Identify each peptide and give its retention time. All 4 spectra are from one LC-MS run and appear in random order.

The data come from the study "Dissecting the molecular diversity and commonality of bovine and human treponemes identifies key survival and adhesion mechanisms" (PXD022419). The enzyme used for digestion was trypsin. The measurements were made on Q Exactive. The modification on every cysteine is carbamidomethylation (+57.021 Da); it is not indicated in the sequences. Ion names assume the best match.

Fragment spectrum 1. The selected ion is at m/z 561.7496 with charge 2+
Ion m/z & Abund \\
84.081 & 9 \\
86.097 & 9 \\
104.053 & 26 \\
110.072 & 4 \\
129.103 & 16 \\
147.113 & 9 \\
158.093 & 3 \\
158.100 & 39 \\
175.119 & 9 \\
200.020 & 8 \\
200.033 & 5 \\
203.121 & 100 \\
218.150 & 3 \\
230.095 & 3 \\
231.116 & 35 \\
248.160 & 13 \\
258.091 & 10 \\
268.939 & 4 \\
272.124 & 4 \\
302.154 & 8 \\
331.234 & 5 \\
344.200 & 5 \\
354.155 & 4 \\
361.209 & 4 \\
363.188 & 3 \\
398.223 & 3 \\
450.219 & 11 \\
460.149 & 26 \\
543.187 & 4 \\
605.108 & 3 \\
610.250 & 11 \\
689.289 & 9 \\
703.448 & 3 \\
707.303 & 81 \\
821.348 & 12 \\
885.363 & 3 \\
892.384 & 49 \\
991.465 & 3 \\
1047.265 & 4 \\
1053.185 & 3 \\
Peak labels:
| m/z | ion |
|---|---|
| 147.113 | y1 |
| 248.160 | y2 |
| 363.188 | y3 |
| 450.219 | y4 |
| 610.250 | y5 |
| 707.303 | y6 |
| 354.155 | y6++ |
| 821.348 | y7 |
| 892.384 | y8 |
| 231.116 | b2 |
| 302.154 | b3 |
| 129.103 | y1-H2O |
| 689.289 | y6-H2O |
| 203.121 | a2 |
| 230.095 | int. PC-CO |
| 258.091 | int. PC |
| 460.149 | int. PCSD |
| 84.081 | K-NH3 immonium |
| 104.053 | M immonium |
Best hit: MVANPCSDTK
ID confidence: 99%
Could also be: nothing close
Retention time: 22.0 min

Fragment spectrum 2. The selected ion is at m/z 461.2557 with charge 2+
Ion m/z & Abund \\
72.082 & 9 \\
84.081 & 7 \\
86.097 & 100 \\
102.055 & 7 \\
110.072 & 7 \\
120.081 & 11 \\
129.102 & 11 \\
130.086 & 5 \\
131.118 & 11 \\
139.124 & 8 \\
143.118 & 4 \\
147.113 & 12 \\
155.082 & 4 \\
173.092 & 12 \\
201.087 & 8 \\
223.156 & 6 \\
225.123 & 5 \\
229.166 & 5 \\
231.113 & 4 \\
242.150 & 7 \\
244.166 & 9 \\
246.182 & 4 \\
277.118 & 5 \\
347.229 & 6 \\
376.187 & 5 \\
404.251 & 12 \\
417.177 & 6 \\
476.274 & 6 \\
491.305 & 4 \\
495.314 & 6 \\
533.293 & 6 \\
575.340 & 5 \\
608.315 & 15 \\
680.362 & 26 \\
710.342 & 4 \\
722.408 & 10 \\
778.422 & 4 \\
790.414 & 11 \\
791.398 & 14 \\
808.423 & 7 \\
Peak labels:
| m/z | ion |
|---|---|
| 147.113 | y1 |
| 246.182 | y2 |
| 347.229 | y3 |
| 404.251 | y4 |
| 533.293 | y5 |
| 680.362 | y6 |
| 808.423 | y7 |
| 242.150 | b2 |
| 129.102 | y1-H2O |
| 130.086 | y1-NH3 |
| 790.414 | y7-H2O |
| 791.398 | y7-NH3 |
| 225.123 | b2-NH3 |
| 277.118 | int. FE |
| 72.082 | V immonium |
| 84.081 | K-NH3 immonium |
| 86.097 | L/I immonium |
| 102.055 | E immonium |
| 120.081 | F immonium |
Best hit: IQFEGTVK
ID confidence: 99%
Could also be: nothing close
Retention time: 33.3 min

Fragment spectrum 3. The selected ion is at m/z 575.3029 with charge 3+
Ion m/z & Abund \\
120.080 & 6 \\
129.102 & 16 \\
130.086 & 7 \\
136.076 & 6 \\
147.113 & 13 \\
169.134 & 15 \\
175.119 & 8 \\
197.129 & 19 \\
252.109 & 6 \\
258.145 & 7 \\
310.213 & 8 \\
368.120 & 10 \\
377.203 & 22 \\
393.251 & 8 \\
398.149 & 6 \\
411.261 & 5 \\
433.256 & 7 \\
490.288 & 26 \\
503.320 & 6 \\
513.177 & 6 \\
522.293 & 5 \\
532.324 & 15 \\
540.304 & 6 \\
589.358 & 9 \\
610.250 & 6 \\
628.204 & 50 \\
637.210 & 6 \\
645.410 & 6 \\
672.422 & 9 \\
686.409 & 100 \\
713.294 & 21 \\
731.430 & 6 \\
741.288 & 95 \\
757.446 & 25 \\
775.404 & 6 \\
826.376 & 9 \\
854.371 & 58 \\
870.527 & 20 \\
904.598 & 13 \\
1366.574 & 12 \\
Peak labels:
| m/z | ion |
|---|---|
| 147.113 | y1 |
| 377.203 | y3 |
| 490.288 | y4 |
| 589.358 | y5 |
| 686.409 | y6 |
| 757.446 | y7 |
| 870.527 | y8 |
| 398.149 | b3 |
| 513.177 | b4 |
| 628.204 | b5 |
| 741.288 | b6 |
| 854.371 | b7 |
| 129.102 | y1-H2O |
| 130.086 | y1-NH3 |
| 258.145 | y2-H2O |
| 713.294 | a6 |
| 826.376 | a7 |
| 169.134 | int. PV-CO |
| 197.129 | int. PV |
| 310.213 | int. PVL |
| 368.120 | int. HN[Deamidated]D |
| 411.261 | int. PVLT |
| 540.304 | int. PVLTE |
Best hit: MEHN[Deamidated]DIIIAPVLTEK
ID confidence: 98%
Could also be: nothing close
Retention time: 53.5 min

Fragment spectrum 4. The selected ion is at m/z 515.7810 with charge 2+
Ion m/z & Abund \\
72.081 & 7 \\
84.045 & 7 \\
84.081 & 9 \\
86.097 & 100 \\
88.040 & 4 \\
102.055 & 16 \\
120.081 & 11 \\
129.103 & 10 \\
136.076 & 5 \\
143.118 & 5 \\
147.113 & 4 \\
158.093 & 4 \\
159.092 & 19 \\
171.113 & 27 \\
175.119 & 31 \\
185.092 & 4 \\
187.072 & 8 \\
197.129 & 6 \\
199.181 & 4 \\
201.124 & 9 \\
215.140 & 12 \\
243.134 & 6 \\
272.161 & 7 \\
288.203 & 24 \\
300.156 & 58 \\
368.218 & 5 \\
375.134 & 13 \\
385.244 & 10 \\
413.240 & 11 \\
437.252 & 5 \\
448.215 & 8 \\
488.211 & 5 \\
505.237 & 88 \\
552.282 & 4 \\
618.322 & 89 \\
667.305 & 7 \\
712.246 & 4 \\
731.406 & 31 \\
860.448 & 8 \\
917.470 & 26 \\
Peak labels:
| m/z | ion |
|---|---|
| 175.119 | y1 |
| 448.215 | y4 |
| 505.237 | y5 |
| 618.322 | y6 |
| 731.406 | y7 |
| 860.448 | y8 |
| 917.470 | y9 |
| 171.113 | b2 |
| 300.156 | b3 |
| 413.240 | b4 |
| 158.093 | y1-NH3 |
| 488.211 | y5-NH3 |
| 143.118 | a2 |
| 272.161 | a3 |
| 385.244 | a4 |
| 187.072 | int. GE |
| 215.140 | int. EI-CO |
| 243.134 | int. EI |
| 84.045 | E-H2O immonium |
| 86.097 | L/I immonium |
| 102.055 | E immonium |
Best hit: LGEIIGGSER
ID confidence: 98%
Could also be: nothing close
Retention time: 35.2 min